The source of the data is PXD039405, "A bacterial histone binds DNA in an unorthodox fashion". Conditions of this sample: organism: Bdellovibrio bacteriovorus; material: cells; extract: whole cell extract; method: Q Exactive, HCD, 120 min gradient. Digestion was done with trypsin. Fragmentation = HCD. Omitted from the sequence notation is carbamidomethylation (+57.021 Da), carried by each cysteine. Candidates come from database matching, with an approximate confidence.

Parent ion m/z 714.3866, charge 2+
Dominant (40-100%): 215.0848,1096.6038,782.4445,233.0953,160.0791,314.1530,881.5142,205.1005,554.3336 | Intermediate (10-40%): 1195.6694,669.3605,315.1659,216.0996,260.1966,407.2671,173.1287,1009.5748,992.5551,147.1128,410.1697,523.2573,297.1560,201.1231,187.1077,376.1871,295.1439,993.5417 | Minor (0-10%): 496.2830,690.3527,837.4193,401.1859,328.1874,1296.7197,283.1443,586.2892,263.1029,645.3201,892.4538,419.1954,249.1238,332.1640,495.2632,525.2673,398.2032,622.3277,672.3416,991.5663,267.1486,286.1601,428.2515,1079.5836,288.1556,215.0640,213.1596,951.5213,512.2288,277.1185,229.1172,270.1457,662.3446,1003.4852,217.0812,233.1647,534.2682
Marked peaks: {"y1": 147.1128, "y2": 260.1966, "y3": 407.2671, "y4": 554.3336, "y5": 669.3605, "y6": 782.4445, "y7": 881.5142, "y8": 1009.5748, "y9": 1096.6038, "y10": 1195.6694, "y11": 1296.7197, "b2": 233.0953, "b3": 332.1640, "b4": 419.1954, "y8-H2O": 991.5663, "y8-H2O++": 496.2830, "y9-NH3": 1079.5836, "b2-H2O": 215.0848, "b3-H2O": 314.1530, "b4-H2O": 401.1859, "b9-H2O": 1003.4852, "a2": 205.1005, "internal TV-CO": 173.1287, "internal VS": 187.1077, "internal TV": 201.1231, "internal VL": 213.1596, "internal SQ": 216.0996, "internal LD": 229.1172, "internal DF": 263.1029, "internal FF-CO": 267.1486, "internal TVS-H2O": 270.1457, "internal TVS": 288.1556, "internal FF": 295.1439, "internal VSQ-H2O": 297.1560, "internal VSQ": 315.1659, "internal VLD": 328.1874, "internal LDF": 376.1871, "internal DFF": 410.1697, "internal SQVL": 428.2515, "internal LDFF": 523.2573}
Top candidate: MTVSQVLDFFIK
Certainty: near certain
Formula: C67H106N14O18S | Calculated mass: 1426.7530 Da | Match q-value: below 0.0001 | Residues whose order the peaks leave open: none